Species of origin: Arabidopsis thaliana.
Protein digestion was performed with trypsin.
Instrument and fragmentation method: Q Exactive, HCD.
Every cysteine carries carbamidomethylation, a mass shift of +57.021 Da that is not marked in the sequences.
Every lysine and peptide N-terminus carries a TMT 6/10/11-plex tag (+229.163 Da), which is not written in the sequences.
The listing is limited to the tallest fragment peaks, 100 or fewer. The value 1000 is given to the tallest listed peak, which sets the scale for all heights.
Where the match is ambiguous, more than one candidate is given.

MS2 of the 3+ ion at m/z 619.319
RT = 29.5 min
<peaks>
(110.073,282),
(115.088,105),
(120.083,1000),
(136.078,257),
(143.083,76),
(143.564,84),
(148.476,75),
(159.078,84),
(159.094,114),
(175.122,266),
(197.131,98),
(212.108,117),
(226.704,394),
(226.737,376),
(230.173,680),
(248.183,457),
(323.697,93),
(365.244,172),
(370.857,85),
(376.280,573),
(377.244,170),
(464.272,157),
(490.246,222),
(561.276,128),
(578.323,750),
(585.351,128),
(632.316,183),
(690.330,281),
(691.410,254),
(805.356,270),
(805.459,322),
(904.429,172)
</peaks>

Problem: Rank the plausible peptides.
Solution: FSNLNFVDAENSNR [0.99]

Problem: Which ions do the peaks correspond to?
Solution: imm. F = 120.08 | y1 = 175.12 | whole tag = 230.17 | b1 = 377.24 | y4 = 490.25 | b3 = 578.32 | y6 = 690.33 | b4 = 691.41 | y7 = 805.36 | b5 = 805.46 | y8 = 904.43

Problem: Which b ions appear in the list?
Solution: b1, b3, b4 and b5.

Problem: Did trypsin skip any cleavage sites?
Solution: There are none.

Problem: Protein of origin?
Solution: GATA zinc finger protein (At3g52610, A0A5S9XKC1), residues 234 to 247 (shared; other genes: 2).

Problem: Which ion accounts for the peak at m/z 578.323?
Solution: m/z 578.323: b3, the first 3 residues (FSN), charge 1+.